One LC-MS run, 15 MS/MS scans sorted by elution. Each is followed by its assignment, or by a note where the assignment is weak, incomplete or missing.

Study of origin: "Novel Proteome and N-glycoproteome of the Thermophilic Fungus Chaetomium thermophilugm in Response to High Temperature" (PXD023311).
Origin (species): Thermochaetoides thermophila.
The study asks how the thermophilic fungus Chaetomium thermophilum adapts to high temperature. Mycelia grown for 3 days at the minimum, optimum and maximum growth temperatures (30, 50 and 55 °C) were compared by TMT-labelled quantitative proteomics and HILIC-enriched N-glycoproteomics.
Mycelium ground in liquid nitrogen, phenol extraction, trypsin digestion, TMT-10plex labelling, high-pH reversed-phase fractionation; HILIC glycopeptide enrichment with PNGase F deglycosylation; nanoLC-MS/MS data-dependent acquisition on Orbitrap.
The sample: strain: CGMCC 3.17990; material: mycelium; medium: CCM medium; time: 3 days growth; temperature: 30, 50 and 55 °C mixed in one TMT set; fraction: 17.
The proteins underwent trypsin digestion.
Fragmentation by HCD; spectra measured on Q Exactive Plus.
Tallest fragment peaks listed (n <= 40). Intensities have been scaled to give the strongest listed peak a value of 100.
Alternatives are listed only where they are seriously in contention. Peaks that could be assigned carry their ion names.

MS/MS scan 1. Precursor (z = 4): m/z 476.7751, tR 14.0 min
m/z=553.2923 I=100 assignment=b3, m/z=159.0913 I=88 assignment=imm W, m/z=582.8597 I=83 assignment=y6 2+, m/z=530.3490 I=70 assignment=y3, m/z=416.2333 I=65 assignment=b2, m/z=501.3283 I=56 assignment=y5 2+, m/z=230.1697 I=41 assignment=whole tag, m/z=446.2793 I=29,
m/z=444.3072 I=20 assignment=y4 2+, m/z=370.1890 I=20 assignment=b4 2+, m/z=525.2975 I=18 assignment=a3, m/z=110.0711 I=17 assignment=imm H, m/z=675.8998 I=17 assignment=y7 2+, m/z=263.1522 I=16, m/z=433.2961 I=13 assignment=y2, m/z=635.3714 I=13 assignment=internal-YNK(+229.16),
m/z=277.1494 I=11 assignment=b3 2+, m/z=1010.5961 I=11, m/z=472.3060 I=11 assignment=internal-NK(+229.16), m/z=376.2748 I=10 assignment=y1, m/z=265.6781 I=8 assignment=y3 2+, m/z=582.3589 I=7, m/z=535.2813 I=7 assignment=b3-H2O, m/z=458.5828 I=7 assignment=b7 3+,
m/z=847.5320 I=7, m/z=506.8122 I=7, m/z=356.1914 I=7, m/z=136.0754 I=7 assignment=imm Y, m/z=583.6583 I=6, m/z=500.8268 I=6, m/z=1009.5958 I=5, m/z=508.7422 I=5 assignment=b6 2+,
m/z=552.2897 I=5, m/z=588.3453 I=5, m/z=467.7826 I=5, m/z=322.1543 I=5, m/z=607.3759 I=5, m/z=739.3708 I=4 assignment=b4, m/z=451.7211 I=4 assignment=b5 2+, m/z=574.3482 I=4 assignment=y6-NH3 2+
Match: (+229.16)-ADHWYNK(+229.16)PGK(+229.16) at M+1 (99%)
Molecular formula: C80[13C]12H138N19[15N]3O21 | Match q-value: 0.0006 | Organism: Chaetomium thermophilum

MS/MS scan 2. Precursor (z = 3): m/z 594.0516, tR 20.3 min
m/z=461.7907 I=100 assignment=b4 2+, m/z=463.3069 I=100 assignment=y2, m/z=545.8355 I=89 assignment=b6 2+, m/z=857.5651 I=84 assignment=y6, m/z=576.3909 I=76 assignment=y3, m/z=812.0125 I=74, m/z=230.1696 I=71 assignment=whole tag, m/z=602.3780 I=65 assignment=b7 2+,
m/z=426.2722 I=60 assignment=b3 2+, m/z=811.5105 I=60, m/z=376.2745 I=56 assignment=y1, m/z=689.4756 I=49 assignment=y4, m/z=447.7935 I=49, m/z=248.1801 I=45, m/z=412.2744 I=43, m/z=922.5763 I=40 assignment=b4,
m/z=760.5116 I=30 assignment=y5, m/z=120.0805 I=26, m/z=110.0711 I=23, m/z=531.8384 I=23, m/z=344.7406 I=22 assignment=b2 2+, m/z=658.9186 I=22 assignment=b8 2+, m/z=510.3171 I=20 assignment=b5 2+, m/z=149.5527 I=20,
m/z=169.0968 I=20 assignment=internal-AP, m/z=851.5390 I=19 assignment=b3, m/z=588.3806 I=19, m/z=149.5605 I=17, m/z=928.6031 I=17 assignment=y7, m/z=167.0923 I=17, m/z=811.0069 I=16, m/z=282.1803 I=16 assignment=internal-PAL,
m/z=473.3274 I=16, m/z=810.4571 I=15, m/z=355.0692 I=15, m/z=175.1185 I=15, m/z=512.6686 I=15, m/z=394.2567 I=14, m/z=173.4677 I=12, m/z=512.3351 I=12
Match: (+229.16)-K(+229.16)TYAPALLSK(+229.16) at M+1 (99%)
Molecular formula: C75[13C]12H146N15[15N]3O20 | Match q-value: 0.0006 | Organism: Chaetomium thermophilum

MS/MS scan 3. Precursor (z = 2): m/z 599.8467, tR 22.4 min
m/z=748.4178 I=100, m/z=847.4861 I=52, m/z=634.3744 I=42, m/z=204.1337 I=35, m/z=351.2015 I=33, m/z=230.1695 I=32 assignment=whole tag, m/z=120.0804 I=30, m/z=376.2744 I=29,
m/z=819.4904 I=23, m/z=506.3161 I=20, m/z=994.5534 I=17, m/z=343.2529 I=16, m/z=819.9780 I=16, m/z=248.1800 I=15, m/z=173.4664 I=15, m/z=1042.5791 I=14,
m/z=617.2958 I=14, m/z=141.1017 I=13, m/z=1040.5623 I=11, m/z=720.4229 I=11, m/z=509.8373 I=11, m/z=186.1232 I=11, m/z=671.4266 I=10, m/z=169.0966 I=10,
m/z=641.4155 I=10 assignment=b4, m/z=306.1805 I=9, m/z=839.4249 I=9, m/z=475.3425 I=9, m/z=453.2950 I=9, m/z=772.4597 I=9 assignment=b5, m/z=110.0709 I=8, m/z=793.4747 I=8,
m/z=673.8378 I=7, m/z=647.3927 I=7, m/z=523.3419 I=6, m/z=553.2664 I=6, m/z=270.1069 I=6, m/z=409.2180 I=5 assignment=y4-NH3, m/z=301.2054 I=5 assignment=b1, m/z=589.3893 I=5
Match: (+229.16)-ALNLMPGPR at M+1 (35%)

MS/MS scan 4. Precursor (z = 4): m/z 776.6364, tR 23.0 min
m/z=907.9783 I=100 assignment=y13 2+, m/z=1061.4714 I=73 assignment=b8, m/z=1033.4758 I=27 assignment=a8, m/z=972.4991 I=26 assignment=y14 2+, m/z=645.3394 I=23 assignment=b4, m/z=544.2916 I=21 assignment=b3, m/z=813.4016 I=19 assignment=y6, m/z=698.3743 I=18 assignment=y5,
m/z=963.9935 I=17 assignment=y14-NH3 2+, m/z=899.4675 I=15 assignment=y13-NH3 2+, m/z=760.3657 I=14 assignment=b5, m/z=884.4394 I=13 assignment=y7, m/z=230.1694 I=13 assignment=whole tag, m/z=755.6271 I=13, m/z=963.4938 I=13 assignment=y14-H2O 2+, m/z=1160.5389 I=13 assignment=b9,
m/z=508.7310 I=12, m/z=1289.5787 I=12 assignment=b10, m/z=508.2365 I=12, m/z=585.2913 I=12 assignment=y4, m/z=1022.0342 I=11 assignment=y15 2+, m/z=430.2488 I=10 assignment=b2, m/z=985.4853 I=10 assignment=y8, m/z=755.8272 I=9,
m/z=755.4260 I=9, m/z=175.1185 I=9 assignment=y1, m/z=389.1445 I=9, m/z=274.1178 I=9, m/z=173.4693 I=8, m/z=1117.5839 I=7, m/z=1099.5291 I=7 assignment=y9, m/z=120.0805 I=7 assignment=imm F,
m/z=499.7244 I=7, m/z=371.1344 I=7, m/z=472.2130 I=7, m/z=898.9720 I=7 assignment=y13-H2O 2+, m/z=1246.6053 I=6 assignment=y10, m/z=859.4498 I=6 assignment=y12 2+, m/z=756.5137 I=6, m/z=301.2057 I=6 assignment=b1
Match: (+229.16)-AENTDN(-17.03)GFVEPNK(+229.16)FNTADIIC(+57.02)HR (70%)

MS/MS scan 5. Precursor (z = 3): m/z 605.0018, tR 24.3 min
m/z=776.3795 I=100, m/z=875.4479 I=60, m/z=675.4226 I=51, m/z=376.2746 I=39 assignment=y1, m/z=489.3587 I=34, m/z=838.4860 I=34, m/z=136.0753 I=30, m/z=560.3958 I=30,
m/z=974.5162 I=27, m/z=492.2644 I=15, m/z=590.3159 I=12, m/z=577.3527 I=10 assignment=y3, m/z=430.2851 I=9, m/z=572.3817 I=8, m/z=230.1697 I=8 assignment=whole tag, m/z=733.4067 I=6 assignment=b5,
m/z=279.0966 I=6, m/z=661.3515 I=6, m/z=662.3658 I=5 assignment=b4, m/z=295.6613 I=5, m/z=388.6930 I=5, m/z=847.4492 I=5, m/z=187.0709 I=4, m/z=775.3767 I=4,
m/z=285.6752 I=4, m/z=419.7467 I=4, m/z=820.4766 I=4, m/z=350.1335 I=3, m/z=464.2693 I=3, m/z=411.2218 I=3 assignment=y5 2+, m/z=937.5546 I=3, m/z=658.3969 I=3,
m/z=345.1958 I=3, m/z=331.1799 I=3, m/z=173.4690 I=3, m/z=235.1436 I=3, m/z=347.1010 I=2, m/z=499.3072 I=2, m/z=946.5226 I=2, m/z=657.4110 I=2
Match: (+229.16)-AVFDALGSPM(+15.99)SNK(+229.16) at M+2 (35%)

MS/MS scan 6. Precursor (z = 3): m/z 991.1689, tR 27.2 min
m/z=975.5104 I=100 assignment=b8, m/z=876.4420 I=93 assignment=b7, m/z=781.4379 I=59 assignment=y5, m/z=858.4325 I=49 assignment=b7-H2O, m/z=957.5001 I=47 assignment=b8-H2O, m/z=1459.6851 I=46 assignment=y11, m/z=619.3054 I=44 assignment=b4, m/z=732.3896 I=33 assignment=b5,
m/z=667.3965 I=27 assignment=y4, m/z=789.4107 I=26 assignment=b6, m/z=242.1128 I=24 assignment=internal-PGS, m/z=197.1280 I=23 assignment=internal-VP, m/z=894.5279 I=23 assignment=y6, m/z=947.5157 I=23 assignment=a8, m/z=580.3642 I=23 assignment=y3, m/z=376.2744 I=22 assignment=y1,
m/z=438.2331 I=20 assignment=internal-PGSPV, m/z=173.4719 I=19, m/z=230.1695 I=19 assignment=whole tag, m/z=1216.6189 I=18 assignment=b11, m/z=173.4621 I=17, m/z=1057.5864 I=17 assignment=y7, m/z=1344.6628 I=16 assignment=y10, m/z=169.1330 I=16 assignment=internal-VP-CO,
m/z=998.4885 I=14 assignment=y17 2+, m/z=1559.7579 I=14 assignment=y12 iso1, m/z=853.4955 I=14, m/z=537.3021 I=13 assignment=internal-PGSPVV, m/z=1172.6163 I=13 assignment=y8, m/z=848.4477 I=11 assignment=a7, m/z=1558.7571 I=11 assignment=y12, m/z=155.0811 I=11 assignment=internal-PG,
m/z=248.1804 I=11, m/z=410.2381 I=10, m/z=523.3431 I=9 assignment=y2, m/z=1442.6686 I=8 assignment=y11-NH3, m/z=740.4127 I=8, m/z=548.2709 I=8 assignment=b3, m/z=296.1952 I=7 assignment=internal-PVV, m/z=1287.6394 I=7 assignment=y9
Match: (+229.16)-AC(+57.02)SAIGSVPGSPVVN(+0.98)GDDYINSGFK(+229.16) at M+1 (90%)
Molecular formula: C124[13C]8H206N30[15N]2O43S | Organism: Chaetomium thermophilum

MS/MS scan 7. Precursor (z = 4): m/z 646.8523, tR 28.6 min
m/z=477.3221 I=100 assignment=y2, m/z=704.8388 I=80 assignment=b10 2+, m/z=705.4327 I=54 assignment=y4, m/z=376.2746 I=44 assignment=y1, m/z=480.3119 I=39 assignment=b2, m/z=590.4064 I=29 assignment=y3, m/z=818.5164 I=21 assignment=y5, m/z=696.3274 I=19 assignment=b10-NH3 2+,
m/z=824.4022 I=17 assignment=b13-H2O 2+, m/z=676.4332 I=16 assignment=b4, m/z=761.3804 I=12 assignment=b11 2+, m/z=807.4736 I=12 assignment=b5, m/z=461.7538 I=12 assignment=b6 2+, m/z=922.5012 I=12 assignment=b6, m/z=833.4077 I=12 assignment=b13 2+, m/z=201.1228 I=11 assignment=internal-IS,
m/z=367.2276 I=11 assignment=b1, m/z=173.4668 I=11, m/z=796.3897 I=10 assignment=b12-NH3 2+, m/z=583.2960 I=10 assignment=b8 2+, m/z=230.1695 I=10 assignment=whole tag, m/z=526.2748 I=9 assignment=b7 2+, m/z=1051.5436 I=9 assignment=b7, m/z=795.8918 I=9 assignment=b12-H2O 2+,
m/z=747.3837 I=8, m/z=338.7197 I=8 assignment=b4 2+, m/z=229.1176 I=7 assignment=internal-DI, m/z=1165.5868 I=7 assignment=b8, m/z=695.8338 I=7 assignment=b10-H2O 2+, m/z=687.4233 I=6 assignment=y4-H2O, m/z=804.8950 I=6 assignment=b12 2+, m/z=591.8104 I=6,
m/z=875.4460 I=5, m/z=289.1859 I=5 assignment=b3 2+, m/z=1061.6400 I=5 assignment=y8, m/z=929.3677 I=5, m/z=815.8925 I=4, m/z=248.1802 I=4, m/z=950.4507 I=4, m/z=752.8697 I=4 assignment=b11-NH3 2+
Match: (+229.16)-HLPVMDENQDISGVLDITK(+229.16) at M+2 (99%)
Molecular formula: C107[13C]8H190N26[15N]2O36S | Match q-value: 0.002 | Organism: Chaetomium thermophilum

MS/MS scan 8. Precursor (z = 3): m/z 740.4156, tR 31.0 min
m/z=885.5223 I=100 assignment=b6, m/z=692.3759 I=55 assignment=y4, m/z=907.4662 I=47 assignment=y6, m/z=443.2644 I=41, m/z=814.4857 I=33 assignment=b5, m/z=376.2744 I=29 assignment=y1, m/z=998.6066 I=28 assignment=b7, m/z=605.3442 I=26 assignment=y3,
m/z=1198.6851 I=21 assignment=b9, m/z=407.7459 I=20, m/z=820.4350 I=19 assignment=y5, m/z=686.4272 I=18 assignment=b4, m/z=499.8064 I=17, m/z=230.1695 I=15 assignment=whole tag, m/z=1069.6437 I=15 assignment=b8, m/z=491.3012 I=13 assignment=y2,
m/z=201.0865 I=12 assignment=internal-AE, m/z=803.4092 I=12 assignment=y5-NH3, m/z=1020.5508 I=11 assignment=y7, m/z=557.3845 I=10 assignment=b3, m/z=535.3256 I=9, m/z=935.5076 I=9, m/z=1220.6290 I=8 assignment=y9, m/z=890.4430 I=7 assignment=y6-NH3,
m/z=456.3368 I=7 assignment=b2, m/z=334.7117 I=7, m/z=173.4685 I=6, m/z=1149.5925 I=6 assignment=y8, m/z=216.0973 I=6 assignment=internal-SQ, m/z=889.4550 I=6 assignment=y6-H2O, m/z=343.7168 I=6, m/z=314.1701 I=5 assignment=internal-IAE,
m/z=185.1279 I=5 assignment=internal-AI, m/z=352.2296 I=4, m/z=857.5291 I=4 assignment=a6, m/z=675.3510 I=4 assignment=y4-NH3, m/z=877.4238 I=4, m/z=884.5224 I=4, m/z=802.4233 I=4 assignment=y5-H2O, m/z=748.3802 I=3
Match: (+229.16)-LLTEQAIAELSQSNDK(+229.16) at M+1 (99%)
Molecular formula: C90[13C]8H166N22[15N]2O33 | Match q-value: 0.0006 | Organism: Chaetomium thermophilum

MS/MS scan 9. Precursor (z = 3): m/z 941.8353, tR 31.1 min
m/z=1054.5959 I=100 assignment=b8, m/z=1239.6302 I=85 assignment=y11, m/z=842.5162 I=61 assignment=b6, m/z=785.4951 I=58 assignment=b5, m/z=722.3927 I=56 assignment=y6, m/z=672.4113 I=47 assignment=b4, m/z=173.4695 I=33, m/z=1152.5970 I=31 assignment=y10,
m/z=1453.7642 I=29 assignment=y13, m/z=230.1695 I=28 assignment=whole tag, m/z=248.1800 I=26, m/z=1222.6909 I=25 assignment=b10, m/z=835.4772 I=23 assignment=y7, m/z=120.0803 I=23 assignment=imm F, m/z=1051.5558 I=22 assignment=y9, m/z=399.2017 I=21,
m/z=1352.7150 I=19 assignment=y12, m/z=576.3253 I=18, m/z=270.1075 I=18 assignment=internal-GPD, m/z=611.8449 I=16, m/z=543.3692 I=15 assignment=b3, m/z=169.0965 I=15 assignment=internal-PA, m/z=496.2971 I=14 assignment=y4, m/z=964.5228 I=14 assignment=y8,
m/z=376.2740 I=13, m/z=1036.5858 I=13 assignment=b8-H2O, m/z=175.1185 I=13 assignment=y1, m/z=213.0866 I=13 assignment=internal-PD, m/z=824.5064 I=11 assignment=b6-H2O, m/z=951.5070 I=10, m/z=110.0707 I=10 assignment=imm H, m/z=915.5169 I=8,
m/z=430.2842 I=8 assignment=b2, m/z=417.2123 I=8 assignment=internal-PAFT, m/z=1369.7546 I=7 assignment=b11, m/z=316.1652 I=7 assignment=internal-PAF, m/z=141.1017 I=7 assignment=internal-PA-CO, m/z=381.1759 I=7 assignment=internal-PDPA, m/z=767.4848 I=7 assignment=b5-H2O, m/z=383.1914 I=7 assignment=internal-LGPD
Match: (+229.16)-TVLELGPDPAFTISTSELPEHAIR at M+1 (90%)
Molecular formula: C124[13C]4H205N30[15N]O40 | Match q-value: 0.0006 | Organism: Chaetomium thermophilum

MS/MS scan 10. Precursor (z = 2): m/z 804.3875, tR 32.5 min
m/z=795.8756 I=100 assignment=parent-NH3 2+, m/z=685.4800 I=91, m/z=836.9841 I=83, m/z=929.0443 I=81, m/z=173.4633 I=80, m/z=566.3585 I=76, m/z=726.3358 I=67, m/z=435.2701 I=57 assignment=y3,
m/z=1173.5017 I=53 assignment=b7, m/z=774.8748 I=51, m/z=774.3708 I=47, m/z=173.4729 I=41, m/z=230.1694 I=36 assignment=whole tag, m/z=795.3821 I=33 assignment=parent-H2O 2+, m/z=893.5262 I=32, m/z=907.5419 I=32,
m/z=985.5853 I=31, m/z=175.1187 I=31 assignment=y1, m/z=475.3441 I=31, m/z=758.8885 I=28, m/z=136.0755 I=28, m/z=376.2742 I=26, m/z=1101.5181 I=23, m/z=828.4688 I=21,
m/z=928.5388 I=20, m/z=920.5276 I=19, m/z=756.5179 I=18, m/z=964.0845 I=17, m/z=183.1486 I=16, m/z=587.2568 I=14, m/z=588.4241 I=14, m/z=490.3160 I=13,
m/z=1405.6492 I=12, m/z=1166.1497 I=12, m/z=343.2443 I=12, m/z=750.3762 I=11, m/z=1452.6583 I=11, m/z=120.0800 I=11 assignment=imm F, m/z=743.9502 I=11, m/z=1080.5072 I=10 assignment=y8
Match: (+229.16)-FEELC(+57.02)QDLFR with a sodium ion in place of a proton (+21.982 Da); the site is not settled (35%)

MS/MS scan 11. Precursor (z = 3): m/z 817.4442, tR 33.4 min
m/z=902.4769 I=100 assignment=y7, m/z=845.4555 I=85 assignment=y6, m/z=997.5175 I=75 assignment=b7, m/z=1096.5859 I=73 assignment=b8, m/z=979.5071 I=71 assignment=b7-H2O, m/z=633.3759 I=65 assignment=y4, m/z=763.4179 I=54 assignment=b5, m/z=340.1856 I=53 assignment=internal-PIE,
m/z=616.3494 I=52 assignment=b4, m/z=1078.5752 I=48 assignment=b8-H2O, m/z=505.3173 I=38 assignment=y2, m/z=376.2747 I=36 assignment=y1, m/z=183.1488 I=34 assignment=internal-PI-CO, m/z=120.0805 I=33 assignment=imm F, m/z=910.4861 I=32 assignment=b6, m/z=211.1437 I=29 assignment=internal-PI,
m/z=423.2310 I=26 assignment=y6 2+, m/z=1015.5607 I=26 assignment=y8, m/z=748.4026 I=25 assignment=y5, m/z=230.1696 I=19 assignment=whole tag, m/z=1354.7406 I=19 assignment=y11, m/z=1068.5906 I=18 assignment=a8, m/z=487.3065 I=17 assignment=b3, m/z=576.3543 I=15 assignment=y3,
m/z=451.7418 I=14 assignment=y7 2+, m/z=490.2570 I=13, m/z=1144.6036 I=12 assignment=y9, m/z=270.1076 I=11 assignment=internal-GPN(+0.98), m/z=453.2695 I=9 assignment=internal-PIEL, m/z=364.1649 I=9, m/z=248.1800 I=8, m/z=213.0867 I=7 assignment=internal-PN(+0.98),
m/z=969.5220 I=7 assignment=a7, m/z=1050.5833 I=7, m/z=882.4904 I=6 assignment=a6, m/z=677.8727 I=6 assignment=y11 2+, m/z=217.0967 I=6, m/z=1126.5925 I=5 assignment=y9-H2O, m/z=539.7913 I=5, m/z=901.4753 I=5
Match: (+229.16)-TGVEFFSVPIELGPN(+0.98)GAEK(+229.16) (99%)
Molecular formula: C107[13C]8H178N22[15N]2O34 | Error: -1.6 ppm | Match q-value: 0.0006 | Organism: Chaetomium thermophilum

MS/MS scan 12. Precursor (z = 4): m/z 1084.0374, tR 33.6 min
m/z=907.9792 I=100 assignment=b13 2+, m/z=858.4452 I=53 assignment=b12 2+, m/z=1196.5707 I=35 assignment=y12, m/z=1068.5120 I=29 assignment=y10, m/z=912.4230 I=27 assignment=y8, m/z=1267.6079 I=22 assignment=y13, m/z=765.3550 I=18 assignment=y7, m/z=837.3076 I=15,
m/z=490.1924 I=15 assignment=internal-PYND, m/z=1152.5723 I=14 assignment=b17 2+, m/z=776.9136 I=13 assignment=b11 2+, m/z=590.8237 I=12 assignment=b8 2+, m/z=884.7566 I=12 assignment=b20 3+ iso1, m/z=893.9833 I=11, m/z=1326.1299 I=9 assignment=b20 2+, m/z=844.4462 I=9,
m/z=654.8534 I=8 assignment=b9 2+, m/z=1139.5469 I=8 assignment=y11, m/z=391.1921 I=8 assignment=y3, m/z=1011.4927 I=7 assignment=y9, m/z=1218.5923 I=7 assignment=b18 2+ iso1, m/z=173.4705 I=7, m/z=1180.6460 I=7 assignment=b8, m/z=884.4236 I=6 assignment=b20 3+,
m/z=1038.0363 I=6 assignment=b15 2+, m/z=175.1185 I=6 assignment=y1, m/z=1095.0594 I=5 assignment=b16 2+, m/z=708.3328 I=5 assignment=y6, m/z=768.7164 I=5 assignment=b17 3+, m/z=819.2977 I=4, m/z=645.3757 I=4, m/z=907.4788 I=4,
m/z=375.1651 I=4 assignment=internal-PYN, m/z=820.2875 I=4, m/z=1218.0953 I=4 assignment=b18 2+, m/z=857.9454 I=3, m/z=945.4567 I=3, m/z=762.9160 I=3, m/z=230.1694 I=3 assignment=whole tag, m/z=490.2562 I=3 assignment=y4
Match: (+229.16)-LGFQHRPDQPFYVPYNDMTDLSTLAGAGVFGSMVSER at M+1 (90%)
Molecular formula: C191[13C]4H292N49[15N]O58S2 | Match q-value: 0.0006 | Organism: Chaetomium thermophilum

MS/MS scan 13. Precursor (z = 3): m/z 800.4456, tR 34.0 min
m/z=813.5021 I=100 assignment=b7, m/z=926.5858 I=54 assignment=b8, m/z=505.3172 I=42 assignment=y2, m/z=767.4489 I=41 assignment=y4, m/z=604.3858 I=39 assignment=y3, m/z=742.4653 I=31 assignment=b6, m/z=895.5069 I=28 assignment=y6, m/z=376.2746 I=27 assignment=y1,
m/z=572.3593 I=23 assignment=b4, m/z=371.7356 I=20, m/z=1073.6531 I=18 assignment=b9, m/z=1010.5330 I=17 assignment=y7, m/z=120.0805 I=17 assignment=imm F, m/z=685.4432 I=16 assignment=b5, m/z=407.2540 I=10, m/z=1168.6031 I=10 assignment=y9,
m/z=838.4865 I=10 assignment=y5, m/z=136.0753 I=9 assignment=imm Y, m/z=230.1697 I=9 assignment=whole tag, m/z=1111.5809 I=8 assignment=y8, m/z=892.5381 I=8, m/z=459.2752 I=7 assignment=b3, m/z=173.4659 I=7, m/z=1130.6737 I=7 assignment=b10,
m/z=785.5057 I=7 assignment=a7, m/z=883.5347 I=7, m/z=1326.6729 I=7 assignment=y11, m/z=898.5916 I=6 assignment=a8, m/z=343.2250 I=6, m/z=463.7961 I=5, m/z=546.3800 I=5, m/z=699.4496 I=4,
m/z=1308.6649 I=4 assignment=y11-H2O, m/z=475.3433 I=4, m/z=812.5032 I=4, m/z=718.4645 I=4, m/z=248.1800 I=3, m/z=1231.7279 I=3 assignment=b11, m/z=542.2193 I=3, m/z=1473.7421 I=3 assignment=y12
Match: (+229.16)-TGAILGAIFGTGTN(+0.98)GAYVEK(+229.16) (99%)
Molecular formula: C103[13C]8H177N23[15N]2O33 | Error: -0.0 ppm | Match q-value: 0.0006 | Organism: Chaetomium thermophilum

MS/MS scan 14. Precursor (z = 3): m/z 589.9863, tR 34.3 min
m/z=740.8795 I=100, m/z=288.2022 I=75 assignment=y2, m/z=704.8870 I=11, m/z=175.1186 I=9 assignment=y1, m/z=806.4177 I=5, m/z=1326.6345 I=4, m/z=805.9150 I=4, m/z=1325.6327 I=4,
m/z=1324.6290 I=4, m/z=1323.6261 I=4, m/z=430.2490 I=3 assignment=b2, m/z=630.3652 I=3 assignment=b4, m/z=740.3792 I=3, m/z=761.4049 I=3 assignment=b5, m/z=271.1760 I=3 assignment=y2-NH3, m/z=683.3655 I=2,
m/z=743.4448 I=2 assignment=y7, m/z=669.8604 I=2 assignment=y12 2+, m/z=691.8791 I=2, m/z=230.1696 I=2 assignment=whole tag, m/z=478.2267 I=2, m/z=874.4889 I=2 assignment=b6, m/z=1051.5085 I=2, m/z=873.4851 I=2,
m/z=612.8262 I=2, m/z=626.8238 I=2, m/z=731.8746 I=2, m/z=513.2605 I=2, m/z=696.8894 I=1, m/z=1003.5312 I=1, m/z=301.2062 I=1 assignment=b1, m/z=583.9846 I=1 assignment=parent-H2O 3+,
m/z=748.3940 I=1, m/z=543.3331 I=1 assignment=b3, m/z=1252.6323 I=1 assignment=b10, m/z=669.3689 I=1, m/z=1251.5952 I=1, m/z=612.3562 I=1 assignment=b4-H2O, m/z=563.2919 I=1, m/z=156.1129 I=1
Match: (+229.16)-AEISMLEGAVLDIR, carrying a sodium ion in place of a proton (+21.982 Da) at an undetermined site (90%)
Organism: Schistosoma japonicum

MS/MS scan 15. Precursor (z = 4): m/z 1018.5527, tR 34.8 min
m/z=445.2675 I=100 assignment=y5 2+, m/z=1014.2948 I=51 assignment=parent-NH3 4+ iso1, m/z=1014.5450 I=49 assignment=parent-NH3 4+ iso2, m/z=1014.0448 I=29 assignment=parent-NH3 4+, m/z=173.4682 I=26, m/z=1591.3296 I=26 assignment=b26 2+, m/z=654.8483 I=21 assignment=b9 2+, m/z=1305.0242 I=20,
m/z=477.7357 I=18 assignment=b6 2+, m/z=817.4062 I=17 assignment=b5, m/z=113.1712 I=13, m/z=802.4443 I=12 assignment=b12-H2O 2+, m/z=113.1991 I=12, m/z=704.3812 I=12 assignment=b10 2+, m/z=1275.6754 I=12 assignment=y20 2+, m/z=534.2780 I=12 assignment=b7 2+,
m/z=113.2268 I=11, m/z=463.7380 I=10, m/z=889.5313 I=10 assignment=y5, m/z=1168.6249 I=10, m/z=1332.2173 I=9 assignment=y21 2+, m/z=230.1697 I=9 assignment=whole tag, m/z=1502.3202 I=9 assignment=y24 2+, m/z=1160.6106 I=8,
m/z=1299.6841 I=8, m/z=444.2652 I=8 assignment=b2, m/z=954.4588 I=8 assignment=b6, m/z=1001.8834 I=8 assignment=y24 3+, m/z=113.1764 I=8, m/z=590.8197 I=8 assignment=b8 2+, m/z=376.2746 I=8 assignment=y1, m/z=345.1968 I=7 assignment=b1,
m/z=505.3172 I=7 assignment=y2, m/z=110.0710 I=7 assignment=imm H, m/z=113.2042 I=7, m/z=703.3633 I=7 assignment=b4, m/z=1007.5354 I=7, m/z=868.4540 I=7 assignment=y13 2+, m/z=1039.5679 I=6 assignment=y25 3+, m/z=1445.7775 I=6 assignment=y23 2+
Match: (+229.16)-DVMQNHLLQVLTLLAMERPISFSAEDIRDEK(+229.16) at M+1 (99%)
Molecular formula: C173[13C]8H299N45[15N]2O54S2 | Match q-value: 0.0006 | Organism: Chaetomium thermophilum